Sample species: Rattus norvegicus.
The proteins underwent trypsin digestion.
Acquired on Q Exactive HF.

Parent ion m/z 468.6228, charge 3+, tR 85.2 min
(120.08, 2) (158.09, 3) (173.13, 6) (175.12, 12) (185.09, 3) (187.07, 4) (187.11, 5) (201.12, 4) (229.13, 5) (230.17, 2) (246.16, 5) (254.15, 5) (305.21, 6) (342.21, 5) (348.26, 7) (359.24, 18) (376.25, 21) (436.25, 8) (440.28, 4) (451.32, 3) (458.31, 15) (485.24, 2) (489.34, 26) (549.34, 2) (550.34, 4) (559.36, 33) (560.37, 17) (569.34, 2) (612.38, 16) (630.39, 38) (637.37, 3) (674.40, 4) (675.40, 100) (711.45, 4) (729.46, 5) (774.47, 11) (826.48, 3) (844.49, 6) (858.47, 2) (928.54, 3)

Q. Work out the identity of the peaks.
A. y1-NH3+ 158.09, internal TV-CO 173.13, y1+ 175.12, internal AD 187.07, internal TV 201.12, y2-NH3+ 229.13, y2+ 246.16, intact tag 305.21, y3-NH3+ 342.21, a1+ 348.26, y3+ 359.24, b1+ 376.25, y4+ 458.31, b2+ 489.34, y5+ 559.36, b3+ 560.37, y6-H2O+ 612.38, y6+ 630.39, b4+ 675.40, y7-H2O+ 711.45, y7+ 729.46, b5+ 774.47, y8-H2O+ 826.48, y8+ 844.49, b7-H2O+ 928.54

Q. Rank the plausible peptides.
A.
* [TMTpro]-ALADVATVLAR (almost certain)